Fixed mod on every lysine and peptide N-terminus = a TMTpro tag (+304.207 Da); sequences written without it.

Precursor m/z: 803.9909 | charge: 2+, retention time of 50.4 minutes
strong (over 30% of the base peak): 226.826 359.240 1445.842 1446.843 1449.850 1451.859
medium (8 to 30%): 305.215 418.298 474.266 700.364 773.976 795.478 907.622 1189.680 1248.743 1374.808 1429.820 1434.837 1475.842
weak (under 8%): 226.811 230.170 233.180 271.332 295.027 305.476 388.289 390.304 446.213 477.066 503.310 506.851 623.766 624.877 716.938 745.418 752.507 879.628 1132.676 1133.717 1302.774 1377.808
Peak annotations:
y3 359.240
y4 474.266
y6 700.364
y8 1189.680
b1 418.298
b3 907.622
b5 1133.717
b6 1248.743
b6²⁺ 624.877
b8²⁺ 716.938
a1 390.304
a3 879.628
precursor-NH3²⁺ 795.478
whole tag 305.215
Proposed peptides: {"IGKPEDIAR": 0.99}
Modified residues: only the fixed ones; Precursor mass error: -1.7 ppm; Intensity explained: 29%; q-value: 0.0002; Protein match: Oxidoreductase (fabG, Q6MLN8); Species: Bdellovibrio bacteriovorus; Neutral mass: 1605.967 Da; Order not shown by the fragments: G2-K3, P4-E5, I7-A8

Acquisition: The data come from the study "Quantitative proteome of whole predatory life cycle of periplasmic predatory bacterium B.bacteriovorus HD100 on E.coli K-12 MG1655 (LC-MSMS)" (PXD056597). The biological material was derived from Bdellovibrio bacteriovorus HD100. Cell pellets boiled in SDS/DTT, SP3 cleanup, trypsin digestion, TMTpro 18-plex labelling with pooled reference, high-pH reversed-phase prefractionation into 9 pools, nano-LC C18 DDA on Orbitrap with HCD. Conditions of this sample: strain: HD100 and K-12 MG1655; material: cell pellet; genotype: wild type; medium: Ca/HEPES buffer. The peptides come from proteins digested with trypsin. The peptides were measured on Orbitrap Fusion Lumos.